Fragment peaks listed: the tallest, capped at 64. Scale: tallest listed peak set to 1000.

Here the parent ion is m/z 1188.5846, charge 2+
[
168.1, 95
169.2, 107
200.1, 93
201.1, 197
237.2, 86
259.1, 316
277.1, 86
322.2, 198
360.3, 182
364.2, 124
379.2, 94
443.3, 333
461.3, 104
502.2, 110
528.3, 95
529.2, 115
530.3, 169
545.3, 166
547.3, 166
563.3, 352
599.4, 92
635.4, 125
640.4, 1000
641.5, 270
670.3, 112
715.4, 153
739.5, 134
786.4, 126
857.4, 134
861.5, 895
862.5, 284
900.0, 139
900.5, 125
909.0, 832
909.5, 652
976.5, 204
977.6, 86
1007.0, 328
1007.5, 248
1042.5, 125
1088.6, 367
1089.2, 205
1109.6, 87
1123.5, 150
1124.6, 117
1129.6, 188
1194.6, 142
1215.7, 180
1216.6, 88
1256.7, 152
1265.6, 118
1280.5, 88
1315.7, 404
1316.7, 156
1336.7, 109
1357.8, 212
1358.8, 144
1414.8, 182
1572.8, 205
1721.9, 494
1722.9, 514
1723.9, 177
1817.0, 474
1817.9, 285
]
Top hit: TVYPVPFGTVGESNAAANASPNGR (confidence 0.99)
PTMs: none
Molecular formula: C103H158N30O35
Monoisotopic mass: 2375.1506 Da
Precursor mass error: +1.7 ppm
Matched intensity: 42%
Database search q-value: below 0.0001
Protein match: Uncharacterized protein (Nmar_1201, A9A5U2)
Precursor neutral mass: 2375.155 Da
Stretches of unproven order: T1-V2, P6-F7, G11-E12, N14-A15, N18-A19, P21-R24
Peak annotations: 201.1 = b2, 364.2 = b3, 443.3 = y4, 461.3 = b4, 530.3 = y5, 715.4 = y7, 786.4 = y8 or b7-18, 857.4 = y9, 861.5 = b8, 862.5 = b8 iso1, 900.0 = y19-18^2+, 909.0 = y19^2+, 1007.0 = y21^2+, 1042.5 = y11, 1088.6 = y22^2+, 1129.6 = y12, 1315.7 = y14, 1414.8 = y15, 1572.8 = y17, 1817.0 = y19, 1817.9 = y19 iso1

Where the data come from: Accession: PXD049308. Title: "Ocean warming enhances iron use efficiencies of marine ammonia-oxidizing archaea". Material from Nitrosopumilus maritimus SCM1 was analysed. Conditions of this sample: strain: SCM1; material: whole cells; medium: trace metal clean medium with 1 mM ammonia. For digestion, trypsin was used. Instrument: Orbitrap Fusion. MS2 resolution: low (0.5 m/z tolerance).